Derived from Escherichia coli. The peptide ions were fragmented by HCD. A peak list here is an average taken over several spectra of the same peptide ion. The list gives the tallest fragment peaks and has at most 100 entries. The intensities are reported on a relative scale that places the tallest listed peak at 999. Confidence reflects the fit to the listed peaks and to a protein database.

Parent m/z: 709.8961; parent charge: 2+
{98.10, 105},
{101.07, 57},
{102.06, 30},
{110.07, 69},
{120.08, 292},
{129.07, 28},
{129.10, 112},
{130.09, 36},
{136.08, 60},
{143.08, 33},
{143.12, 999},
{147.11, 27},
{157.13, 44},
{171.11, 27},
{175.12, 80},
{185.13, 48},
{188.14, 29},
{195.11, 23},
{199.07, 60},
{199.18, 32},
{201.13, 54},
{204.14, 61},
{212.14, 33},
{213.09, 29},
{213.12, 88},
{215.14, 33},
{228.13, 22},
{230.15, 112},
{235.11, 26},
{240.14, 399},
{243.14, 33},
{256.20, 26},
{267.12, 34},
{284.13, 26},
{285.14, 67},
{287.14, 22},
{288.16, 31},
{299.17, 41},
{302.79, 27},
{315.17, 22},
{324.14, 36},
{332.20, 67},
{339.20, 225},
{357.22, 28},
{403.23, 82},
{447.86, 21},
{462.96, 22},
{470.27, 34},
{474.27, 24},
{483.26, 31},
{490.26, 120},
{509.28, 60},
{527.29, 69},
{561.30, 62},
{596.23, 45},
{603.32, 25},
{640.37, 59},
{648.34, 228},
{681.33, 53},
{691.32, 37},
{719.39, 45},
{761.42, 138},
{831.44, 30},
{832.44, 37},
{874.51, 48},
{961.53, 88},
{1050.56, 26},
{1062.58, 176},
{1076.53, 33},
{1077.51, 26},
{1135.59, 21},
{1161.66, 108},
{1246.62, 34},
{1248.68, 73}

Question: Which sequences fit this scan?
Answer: (+57.02)-ISVTSLISASAQGK (very strong)

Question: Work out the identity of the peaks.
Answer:
143.12 a1
240.14 b2-H2O
648.34 y7
339.20 b3-H2O
1062.58 y11
761.42 y8
490.26 y5
129.10 y1-H2O
230.15 a2
1161.66 y12
961.53 y10
403.23 y4
1248.68 y13
527.29 b5-H2O
332.20 y3
561.30 y6
204.14 y2
640.37 b6-H2O
101.07 imm. Q
201.13 VT internal
874.51 y9
130.09 y1-NH3
288.16 SVT internal
357.22 b3
147.11 y1
171.11 b1
315.17 y3-NH3
287.14 SAQ internal

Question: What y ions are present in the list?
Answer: y1, y2, y3, y4, y5, y6, y7, y8, y9, y10, y11, y12 and y13.